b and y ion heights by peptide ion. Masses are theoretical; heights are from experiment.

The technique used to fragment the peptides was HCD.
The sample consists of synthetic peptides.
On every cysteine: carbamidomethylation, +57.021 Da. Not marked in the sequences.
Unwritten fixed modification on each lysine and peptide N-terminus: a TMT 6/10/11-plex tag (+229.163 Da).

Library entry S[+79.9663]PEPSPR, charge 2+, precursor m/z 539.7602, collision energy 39
175.1190	45	y1
272.1717	20	y2
397.1686	36	b1
456.2565	100	y4
623.2639	21	b3
682.3519	51	y6

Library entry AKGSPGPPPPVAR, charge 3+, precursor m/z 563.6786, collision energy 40
175.1190	30	y1
246.1561	3	y2
270.1686	5	y5++
301.2073	5	b1
318.6950	6	y6++
329.7362	3	b2++
358.2470	7	b3++
367.2214	5	y7++
401.7630	40	b4++
442.2773	8	y4
450.2894	2	b5++
478.8001	100	b6++
527.3265	9	b7++
539.3300	20	y5
575.8528	12	b8++
624.3793	2	b9++
636.3828	29	y6
658.4652	2	b2
694.9142	5	y12++
715.4867	3	b3
733.4355	14	y7
757.9584	3	b12++
790.4570	13	y8
802.5187	8	b4
887.5098	26	y9
956.5930	9	b6
974.5418	3	y10
1031.5632	8	y11

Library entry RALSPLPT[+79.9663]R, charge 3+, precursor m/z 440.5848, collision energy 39
175.1190	53	y1
193.6393	38	b1++
229.1579	28	b2++
285.6999	15	b3++
329.2159	73	b4++
377.7423	45	b5++
386.2713	7	b1
434.2843	100	b6++
457.3084	5	b2
482.8107	5	b7++
570.3925	7	b3
657.4245	9	b4
867.5613	11	b6

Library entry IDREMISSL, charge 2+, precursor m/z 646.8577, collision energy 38
132.1019	46	y1
219.1339	100	y2
306.1660	27	y3
343.2543	32	b1
372.2161	63	b4++
437.7363	93	b5++
458.2812	88	b2
494.2784	59	b6++
537.7944	85	b7++
581.3104	66	b8++
743.4249	10	b4
835.4342	76	y7
874.4654	25	b5
950.4612	31	y8
987.5494	20	b6
1074.5815	8	b7

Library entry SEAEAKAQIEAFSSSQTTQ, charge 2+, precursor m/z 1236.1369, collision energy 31
147.0764	11	y1
248.1241	13	y2
317.2022	5	b1
349.1718	8	y3
446.2448	15	b2
477.2303	7	y4
517.2819	7	b3
564.2624	6	y5
646.3245	23	b4
651.2944	4	y6
693.9033	21	b9++
717.3616	10	b5
738.3264	10	y7
758.4246	45	b10++
793.9431	51	b11++
867.4774	55	b12++
885.3948	9	y8
910.9933	43	b13++
954.5094	27	b14++
956.4319	7	y9
998.0254	29	b15++
1062.0547	100	b16++
1074.6195	27	b6
1085.4746	6	y10
1112.5785	94	b17++
1145.6566	28	b7
1163.1024	69	b18++
1198.5586	5	y11
1273.7152	28	b8
1386.7993	28	b9
1397.6543	2	y13
1515.8419	22	b10
1586.8790	16	b11
1733.9474	13	b12
1754.9122	2	y14
1820.9795	4	b13
1825.9493	3	y15
1908.0115	2	b14

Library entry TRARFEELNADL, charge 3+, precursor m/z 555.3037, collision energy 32
132.1019	24	y1
247.1288	27	y2
495.7878	7	b6++
560.3090	20	b7++
616.8511	10	b8++
673.8726	66	b9++
709.3911	27	b10++
766.9046	100	b11++

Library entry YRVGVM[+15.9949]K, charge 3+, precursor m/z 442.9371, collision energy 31
262.1592	25	y2++
275.1710	45	b2++
311.6934	13	y3++
324.7052	5	b3++
340.2041	4	y4++
353.2159	18	b4++
376.2757	98	y1
393.2336	11	b1
402.7501	9	b5++
467.7889	5	y6++
476.2678	15	b6++
523.3112	100	y2
549.3347	31	b2
622.3796	11	y3
679.4010	13	y4
705.4245	4	b4
778.4694	5	y5
804.4929	4	b5

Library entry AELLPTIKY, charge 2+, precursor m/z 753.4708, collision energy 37
301.2073	8	b1
425.7654	1	y5++
430.2499	28	b2
539.3391	13	y2
543.3340	38	b3
652.4232	6	y3
656.4180	37	b4
662.9338	8	b8++
753.4708	100	y4
850.5236	41	y5
854.5185	4	b6
963.6076	7	y6
967.6025	2	b7
1076.6917	3	y7
1205.7343	2	y8

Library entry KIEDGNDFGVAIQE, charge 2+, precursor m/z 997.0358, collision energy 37
148.0604	2	y1
276.1190	10	y2
389.2031	1	y3
587.4281	18	b1
615.8401	97	b7++
616.3301	61	y6
689.3744	23	b8++
700.5121	5	b2
717.8851	100	b9++
767.4193	23	b10++
802.9379	10	b11++
829.5547	4	b3
944.5817	13	b4
1001.6031	1	b5
1115.6461	2	b6
1230.6731	8	b7
1377.7415	2	b8
1434.7629	4	b9
1533.8313	1	b10

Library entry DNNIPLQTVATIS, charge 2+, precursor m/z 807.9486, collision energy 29
219.1339	3	y2
320.1816	2	y3
391.2187	2	y4
573.2830	11	b3
686.3671	100	b4
896.5039	17	b6
1024.5625	15	b7
1125.6101	9	b8
1224.6786	6	b9
1295.7157	3	b10

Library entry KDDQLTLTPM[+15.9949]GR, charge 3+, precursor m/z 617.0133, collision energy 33
175.1190	6	y1
232.1404	3	y2
294.2177	3	b1++
351.7312	27	b2++
409.2446	100	b3++
473.2739	20	b4++
476.2286	4	y4
529.8160	16	b5++
577.2762	3	y5
580.3398	20	b6++
636.8818	12	b7++
687.4056	12	b8++
690.3604	3	y6
791.4080	4	y7
817.4820	1	b3
904.4921	1	y8
1032.5507	4	y9

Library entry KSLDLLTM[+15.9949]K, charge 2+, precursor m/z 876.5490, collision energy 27
376.2757	27	y1
523.3112	9	y2
587.4281	34	b1
624.3588	18	y3
674.4601	7	b2
688.9148	3	b8++
737.4429	7	y4
787.5442	20	b3
850.5269	79	y5
902.5712	100	b4
965.5539	7	y6
1015.6552	10	b5
1078.6379	4	y7
1128.7393	12	b6
1165.6699	16	y8
1229.7870	7	b7
1376.8224	5	b8